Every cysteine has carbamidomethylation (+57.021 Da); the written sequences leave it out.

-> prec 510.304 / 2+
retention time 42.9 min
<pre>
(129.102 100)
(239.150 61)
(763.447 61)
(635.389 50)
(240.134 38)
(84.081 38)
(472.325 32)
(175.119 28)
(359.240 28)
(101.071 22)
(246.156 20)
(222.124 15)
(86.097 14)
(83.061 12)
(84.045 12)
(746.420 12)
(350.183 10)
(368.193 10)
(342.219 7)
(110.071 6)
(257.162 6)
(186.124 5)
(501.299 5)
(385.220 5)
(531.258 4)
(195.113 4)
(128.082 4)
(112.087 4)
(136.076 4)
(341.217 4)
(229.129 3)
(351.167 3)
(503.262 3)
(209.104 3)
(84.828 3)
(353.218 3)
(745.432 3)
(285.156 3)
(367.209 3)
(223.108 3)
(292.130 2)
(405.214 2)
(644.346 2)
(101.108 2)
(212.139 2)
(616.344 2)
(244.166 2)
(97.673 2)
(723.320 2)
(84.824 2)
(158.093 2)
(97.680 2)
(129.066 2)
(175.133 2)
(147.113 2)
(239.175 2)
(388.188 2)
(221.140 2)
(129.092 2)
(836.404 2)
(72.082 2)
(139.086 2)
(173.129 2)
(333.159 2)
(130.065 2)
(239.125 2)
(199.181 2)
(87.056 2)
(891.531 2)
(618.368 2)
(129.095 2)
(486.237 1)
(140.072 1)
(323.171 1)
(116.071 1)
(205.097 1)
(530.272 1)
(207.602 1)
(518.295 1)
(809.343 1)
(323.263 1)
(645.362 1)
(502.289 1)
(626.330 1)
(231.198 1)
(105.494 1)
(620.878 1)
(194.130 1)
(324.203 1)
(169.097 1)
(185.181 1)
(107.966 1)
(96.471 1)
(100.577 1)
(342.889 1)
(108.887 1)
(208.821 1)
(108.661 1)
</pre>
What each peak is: 175.119 y1 +R, 246.156 y2 +A, 359.240 y3 +L, 472.325 y4 +L, 635.389 y5 +Y, 763.447 y6 +Q, 257.162 b2 +QK, 385.220 b3 +Q, 158.093 y1-NH3, 229.129 y2-NH3, 618.368 y5-NH3, 746.420 y6-NH3, 239.150 b2-H2O, 240.134 b2-NH3, 367.209 b3-H2O, 368.193 b3-NH3, 530.272 b4-H2O, 531.258 b4-NH3, 644.346 b5-NH3, 101.071 a1, 501.299 precursor-H2O^2, 292.130 internal-QY, 405.214 internal-QYL, 518.295 internal-QYLL, 84.045 Q-NH3 immonium, 84.081 K-NH3 immonium, 86.097 L/I immonium, 101.108 K immonium, 112.087 R-NH3 immonium, 136.076 Y immonium
Best candidate: QKQYLLAR
Conf.: 99%
Modifications: none | Chemical formula: C46H78N14O12 | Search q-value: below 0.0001 | From protein: Small ribosomal subunit protein mS29 (LtaPh_1200400, A0A640KGW8) | Measured neutral mass: 1018.593 Da | Order not shown by the fragments: Q1-K2

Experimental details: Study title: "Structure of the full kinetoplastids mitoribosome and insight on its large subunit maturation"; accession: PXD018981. Organisms in this study: Leishmania tarentolae and Trypanosoma cruzi cruzi. The sample was digested using trypsin. Peptides were fragmented with HCD and the spectra were recorded on Q Exactive.